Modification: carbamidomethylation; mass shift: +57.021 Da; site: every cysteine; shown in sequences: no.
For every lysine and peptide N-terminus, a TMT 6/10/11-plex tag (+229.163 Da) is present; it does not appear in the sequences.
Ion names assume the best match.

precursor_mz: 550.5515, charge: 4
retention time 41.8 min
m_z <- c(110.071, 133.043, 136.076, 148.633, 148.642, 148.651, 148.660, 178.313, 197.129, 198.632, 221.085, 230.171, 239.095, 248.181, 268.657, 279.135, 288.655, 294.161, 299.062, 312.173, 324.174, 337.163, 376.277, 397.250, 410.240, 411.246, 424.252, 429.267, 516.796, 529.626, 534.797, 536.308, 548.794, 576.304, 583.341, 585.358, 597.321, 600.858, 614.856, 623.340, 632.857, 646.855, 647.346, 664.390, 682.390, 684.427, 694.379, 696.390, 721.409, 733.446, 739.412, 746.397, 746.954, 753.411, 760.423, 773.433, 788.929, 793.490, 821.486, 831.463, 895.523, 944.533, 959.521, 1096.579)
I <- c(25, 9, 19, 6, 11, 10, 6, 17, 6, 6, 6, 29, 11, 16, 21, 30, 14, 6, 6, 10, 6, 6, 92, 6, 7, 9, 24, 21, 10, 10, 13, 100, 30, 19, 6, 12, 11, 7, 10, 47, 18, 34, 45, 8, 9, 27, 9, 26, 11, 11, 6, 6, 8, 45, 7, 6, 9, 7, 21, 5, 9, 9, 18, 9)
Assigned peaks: y1 at 376.28 | y2 at 536.31 | y2²⁺ at 268.66 | y3 at 623.34 | y3²⁺ at 312.17 | y4 at 694.38 | b3 at 429.27 | b4 at 576.30 | b5 at 647.35 | b6 at 760.42 | b7 at 831.46 | b8 at 959.52 | b9 at 1096.58 | b9²⁺ at 548.79 | b10²⁺ at 597.32 | b11²⁺ at 646.86 | b12²⁺ at 696.39 | b13²⁺ at 753.41 | b14²⁺ at 788.93 | b5-CH4SO at 583.34 | b8-CH4SO at 895.52 | internal PV at 197.13 | internal AQH at 337.16 | internal PVVN at 410.24 | imm. H at 110.07 | imm. C(cam) at 133.04 | intact tag at 230.17
Leading candidate: AAGM(ox)ALAQHPVVNASCK, confident, 99%
Formula: C88[13C]8H161N25[15N]2O27S2
Calculated mass: 2198.1706 Da
Precursor error: +2.9 ppm
Explained intensity: 61%
Backbone bonds with an ion: 14 of 16
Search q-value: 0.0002
Neutral mass: 2198.177 Da

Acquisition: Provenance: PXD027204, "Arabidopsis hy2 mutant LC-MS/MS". In terms of species, the sample is from Arabidopsis thaliana. Recorded for this sample: strain: Col-4; material: seedlings; genotype: wild type; medium: half-strength Murashige and Skoog, 1% sucrose, agar; fraction: 5. The digestion used trypsin. Fragmentation was carried out by HCD, with Orbitrap Fusion Lumos as the instrument.